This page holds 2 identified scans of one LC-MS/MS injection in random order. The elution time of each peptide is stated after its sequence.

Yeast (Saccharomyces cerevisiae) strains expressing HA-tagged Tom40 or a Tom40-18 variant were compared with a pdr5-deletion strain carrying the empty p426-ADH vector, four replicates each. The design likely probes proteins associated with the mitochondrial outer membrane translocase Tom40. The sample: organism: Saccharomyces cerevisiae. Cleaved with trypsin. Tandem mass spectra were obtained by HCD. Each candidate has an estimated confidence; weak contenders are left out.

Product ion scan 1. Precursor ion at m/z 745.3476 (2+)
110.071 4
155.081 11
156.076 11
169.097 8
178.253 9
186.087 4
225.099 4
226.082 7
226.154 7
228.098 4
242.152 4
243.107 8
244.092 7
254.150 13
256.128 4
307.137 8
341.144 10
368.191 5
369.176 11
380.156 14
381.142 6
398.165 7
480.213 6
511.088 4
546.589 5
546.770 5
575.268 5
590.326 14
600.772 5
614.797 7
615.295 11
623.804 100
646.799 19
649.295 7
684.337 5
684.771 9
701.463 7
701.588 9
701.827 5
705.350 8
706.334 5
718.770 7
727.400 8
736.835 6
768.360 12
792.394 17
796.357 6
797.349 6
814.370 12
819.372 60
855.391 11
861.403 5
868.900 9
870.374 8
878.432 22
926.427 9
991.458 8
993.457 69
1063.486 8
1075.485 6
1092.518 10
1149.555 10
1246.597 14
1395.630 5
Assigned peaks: 623.804: y13^2, 993.457: y10, 792.394: y8, 590.326: y6, 380.156: b4-H2O, 1246.597: y13, 254.150: int PGV, 615.295: y13-NH3^2, 155.081: int PG, 341.144: b3, 1149.555: y12, 1092.518: y11, 705.350: y7, 244.092: b2, 614.797: y13-H2O^2, 398.165: b4, 226.082: b2-H2O, 381.142: b4-NH3, 1075.485: y11-NH3, 736.835: prec-NH3^2, 480.213: b5-NH3, 575.268: y12^2, 368.191: int NPGV, 861.403: y9-H2O, 546.770: y11^2
Rank 1: ENPGVNSSN[Deamidated]SGAVTR (prob. 0.85); else ENPGVN[Deamidated]SSNSGAVTR (prob. 0.15)
Retention time: 48.8 min

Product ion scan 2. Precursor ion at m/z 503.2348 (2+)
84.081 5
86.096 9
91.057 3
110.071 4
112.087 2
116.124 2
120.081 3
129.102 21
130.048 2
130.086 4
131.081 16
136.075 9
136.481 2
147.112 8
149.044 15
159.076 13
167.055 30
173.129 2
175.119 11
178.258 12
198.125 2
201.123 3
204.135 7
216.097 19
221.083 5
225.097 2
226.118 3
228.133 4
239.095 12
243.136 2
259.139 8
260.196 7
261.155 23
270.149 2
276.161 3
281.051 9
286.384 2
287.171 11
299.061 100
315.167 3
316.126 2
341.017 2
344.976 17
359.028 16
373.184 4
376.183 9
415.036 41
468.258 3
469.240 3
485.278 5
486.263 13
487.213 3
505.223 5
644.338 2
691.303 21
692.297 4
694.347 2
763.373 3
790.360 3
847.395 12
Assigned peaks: 261.155: y2, 691.303: y5, 129.102: y1-H2O, 216.097: b3, 131.081: a2, 159.076: b2, 847.395: y7, 287.171: a4, 376.183: y3, 147.112: y1, 84.081: imm(K-NH3), 505.223: y4, 130.086: y1-NH3, 228.133: int AGV, 487.213: y4-H2O, 315.167: b4
Rank 1: SAGVWEN[Deamidated]NK (prob. 0.95)
Retention time: 57.5 min